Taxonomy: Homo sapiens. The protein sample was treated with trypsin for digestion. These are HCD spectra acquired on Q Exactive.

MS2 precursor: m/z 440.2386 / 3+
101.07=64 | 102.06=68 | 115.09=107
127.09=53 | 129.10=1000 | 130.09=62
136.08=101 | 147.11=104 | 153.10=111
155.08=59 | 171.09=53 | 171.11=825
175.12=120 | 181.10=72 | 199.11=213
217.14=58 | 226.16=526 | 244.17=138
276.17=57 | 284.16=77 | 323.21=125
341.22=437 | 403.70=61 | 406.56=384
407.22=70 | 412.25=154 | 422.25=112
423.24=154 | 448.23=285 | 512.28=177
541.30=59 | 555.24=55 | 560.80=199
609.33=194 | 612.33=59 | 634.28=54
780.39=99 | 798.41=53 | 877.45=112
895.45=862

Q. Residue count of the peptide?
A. It contains 13 residues.

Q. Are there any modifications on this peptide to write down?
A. No, none.

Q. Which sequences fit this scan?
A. TPPKPGEAEAPPK
Probability: 99%

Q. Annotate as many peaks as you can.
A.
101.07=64 [?] | 102.06=68 [imm E] | 115.09=107 [?]
127.09=53 [internal-PG-CO] | 129.10=1000 [y1-H2O] | 130.09=62 [y1-NH3]
136.08=101 [?] | 147.11=104 [y1] | 153.10=111 [?]
155.08=59 [internal-PG] | 171.09=53 [?] | 171.11=825 [y3²⁺]
175.12=120 [?] | 181.10=72 [b2-H2O] | 199.11=213 [b2]
217.14=58 [?] | 226.16=526 [y2-H2O] | 244.17=138 [y2]
276.17=57 [?] | 284.16=77 [?] | 323.21=125 [y3-H2O]
341.22=437 [y3] | 403.70=61 [?] | 406.56=384 [y12³⁺]
407.22=70 [?] | 412.25=154 [y4] | 422.25=112 [?]
423.24=154 [?] | 448.23=285 [y9²⁺] | 512.28=177 [y10²⁺]
541.30=59 [y5] | 555.24=55 [internal-PGEAEA] | 560.80=199 [y11²⁺]
609.33=194 [y12²⁺] | 612.33=59 [y6] | 634.28=54 [?]
780.39=99 [y8-H2O] | 798.41=53 [y8] | 877.45=112 [y9-H2O]
895.45=862 [y9]